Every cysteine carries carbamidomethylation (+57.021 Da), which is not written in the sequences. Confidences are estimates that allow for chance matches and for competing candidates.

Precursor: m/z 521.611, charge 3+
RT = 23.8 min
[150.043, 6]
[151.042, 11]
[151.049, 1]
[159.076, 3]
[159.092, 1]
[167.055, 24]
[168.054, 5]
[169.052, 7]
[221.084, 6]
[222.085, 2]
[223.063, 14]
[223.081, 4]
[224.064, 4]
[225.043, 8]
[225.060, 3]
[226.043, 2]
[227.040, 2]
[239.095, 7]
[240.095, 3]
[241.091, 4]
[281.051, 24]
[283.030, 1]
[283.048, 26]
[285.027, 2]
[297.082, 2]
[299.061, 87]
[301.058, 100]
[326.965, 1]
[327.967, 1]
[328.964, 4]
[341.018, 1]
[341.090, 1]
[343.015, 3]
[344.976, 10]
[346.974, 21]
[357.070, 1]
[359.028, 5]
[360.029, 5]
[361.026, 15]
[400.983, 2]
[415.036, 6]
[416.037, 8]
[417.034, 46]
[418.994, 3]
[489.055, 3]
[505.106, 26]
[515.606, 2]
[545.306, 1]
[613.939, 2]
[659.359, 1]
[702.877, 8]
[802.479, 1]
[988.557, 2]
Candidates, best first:
* SASDLTWDNLKGKK | 0.90
Modifications: none | Formula: C68H111N19O23 | Theoretical neutral mass: 1561.8100 Da | Explained intensity: 4%
What each peak is: 159.076 is b2, 159.092 is immonium W, 515.606 is parent-H2O+++, 545.306 is y9++, 659.359 is y11++, 702.877 is y12++, 802.479 is y7, 988.557 is y8

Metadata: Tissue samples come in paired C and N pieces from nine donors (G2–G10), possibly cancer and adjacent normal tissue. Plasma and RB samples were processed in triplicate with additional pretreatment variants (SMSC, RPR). The sample: material: plasma. Digested with trypsin. The experiment used HCD for fragmentation.